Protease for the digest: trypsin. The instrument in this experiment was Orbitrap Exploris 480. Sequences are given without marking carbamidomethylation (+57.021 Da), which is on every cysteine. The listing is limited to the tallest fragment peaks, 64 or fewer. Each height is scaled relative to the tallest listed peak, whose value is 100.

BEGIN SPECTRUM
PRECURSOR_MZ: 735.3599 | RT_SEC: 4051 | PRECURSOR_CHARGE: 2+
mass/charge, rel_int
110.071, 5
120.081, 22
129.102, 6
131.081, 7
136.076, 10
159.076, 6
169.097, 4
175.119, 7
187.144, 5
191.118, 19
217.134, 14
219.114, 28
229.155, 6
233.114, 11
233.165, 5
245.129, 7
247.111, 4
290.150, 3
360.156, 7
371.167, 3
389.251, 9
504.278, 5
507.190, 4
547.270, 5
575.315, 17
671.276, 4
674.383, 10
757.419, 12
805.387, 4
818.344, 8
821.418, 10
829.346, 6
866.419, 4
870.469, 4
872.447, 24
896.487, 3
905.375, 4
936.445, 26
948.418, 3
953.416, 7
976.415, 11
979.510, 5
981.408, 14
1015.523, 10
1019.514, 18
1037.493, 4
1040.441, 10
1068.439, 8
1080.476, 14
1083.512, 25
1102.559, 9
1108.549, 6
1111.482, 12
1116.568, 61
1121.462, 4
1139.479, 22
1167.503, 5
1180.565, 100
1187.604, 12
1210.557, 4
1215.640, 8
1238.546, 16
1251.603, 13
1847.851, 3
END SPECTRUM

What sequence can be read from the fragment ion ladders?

The precursor has m/z 735.3599 and charge 2+, which gives a neutral mass of 1468.705 Da.

Take water plus a proton (19.018) as the start and read the y series from the C-terminus:
y1 175.119: +156.101 = R
y3 389.251: +214.132 = a gap that fits L/I + T (order open)
y4 504.278: +115.027 = D
y5 575.315: +71.037 = A
y6 674.383: +99.068 = V
y7 821.418: +147.035 = M(+15.99)
y8 936.445: +115.027 = D
y9 1083.512: +147.067 = F
y10 1180.565: +97.053 = P
y11 1251.603: +71.038 = A
From: last y ion; to: whole peptide (MH+); difference: 218.11 = a gap that fits A + F (order open)

b ions in order from the N-terminus, measured from a proton (1.007):
b2 219.114: +218.107 = a gap that fits A + F (order open)
b3 290.150: +71.036 = A

Result: <gap 218.107>APFDM(+15.99)VAD<gap 214.132>R, incomplete where a mass is shown.

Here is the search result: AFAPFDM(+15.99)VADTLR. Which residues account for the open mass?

218.107 = AF (calculated 218.106)
214.132 = TL (calculated 214.132)
Calculated mass 1468.702 Da; observed 1468.705 Da.

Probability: 0.99
Peak labels:
120.081	Imm-F
169.097	int. AP
175.119	y1
191.118	a2
217.134	int. PF-CO
219.114	b2
245.129	int. PF
247.111	int. M(+15.99)V
290.150	b3
360.156	int. PFD
389.251	y3
504.278	y4
507.190	int. PFDM(+15.99)
575.315	y5
674.383	y6
757.419	y7-CH4SO
821.418	y7
872.447	y8-CH4SO
936.445	y8
1019.514	y9-CH4SO
1083.512	y9
1116.568	y10-CH4SO
1180.565	y10
1187.604	y11-CH4SO
1251.603	y11